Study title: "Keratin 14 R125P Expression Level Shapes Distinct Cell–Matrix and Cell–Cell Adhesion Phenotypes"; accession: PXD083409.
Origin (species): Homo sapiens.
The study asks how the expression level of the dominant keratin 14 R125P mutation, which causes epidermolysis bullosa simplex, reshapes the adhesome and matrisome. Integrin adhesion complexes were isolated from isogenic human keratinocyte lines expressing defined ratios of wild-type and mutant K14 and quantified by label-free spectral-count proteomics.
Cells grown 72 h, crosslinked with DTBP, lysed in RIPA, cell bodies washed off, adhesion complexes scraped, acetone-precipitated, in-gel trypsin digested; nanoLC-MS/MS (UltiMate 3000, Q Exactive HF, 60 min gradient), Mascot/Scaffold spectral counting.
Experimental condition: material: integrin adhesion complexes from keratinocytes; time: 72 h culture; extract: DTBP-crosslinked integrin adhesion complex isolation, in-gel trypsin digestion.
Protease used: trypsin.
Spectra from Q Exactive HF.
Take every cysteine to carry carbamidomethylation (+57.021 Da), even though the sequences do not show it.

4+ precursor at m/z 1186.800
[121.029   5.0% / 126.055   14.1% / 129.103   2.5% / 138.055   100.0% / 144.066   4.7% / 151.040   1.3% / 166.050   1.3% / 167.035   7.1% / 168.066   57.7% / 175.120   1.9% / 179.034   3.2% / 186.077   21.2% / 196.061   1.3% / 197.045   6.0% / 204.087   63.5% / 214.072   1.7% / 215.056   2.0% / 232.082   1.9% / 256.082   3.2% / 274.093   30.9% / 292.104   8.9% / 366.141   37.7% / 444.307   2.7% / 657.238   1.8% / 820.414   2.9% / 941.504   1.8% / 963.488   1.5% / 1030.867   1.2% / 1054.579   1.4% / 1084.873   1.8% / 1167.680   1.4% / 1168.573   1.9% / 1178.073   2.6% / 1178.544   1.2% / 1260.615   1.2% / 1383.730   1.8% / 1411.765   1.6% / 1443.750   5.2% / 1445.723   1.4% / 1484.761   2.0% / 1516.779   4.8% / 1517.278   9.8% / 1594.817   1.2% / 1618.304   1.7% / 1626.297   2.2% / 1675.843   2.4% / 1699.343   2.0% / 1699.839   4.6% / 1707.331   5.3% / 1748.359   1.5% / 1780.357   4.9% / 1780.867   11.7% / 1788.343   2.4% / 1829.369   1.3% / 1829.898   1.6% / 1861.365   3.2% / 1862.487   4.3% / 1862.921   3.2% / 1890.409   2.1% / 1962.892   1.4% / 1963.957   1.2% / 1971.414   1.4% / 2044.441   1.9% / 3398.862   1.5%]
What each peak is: nothing assigned
Ranking: no reliable match